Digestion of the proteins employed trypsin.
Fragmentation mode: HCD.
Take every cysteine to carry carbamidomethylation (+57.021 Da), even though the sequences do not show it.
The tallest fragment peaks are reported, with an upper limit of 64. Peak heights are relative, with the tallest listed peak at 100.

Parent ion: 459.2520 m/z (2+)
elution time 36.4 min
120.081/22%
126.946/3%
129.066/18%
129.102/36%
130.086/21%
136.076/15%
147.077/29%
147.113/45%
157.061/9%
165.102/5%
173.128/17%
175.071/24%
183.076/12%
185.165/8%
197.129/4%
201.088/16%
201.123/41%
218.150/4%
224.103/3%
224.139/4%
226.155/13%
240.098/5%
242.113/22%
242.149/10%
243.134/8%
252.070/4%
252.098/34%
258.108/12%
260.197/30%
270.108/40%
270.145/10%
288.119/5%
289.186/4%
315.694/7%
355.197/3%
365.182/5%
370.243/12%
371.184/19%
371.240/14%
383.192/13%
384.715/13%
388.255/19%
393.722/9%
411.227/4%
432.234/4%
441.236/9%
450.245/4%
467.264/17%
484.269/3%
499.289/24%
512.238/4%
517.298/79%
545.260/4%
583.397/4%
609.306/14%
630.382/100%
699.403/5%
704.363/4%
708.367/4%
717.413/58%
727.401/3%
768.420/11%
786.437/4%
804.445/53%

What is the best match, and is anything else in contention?
(+42.01)-ASSLEQLK
How sure: 99%

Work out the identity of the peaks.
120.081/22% ?
126.946/3% ?
129.066/18% ?
129.102/36% y1-H2O
130.086/21% y1-NH3
136.076/15% ?
147.077/29% int(SS-CO)
147.113/45% y1
157.061/9% int(SS-H2O)
165.102/5% ?
173.128/17% int(SL-CO)
175.071/24% int(SS)
183.076/12% b2-H2O
185.165/8% ?
197.129/4% ?
201.088/16% b2
201.123/41% int(SL)
218.150/4% ?
224.103/3% ?
224.139/4% ?
226.155/13% ?
240.098/5% int(EQ-H2O)
242.113/22% ?
242.149/10% int(QL)
243.134/8% int(LE)
252.070/4% ?
252.098/34% ?
258.108/12% int(EQ)
260.197/30% y2
270.108/40% b3-H2O
270.145/10% ?
288.119/5% b3
289.186/4% ?
315.694/7% y5 2+
355.197/3% ?
365.182/5% ?
370.243/12% y3-H2O
371.184/19% ?
371.240/14% ?
383.192/13% b4-H2O
384.715/13% ?
388.255/19% y3
393.722/9% y7-H2O 2+
411.227/4% ?
432.234/4% ?
441.236/9% ?
450.245/4% precursor-H2O 2+
467.264/17% ?
484.269/3% ?
499.289/24% y4-H2O
512.238/4% b5-H2O
517.298/79% y4
545.260/4% ?
583.397/4% ?
609.306/14% ?
630.382/100% y5
699.403/5% y6-H2O
704.363/4% ?
708.367/4% ?
717.413/58% y6
727.401/3% ?
768.420/11% ?
786.437/4% y7-H2O
804.445/53% y7

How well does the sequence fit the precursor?
Calculation gives m/z 459.2506, hence an error of +3.1 ppm.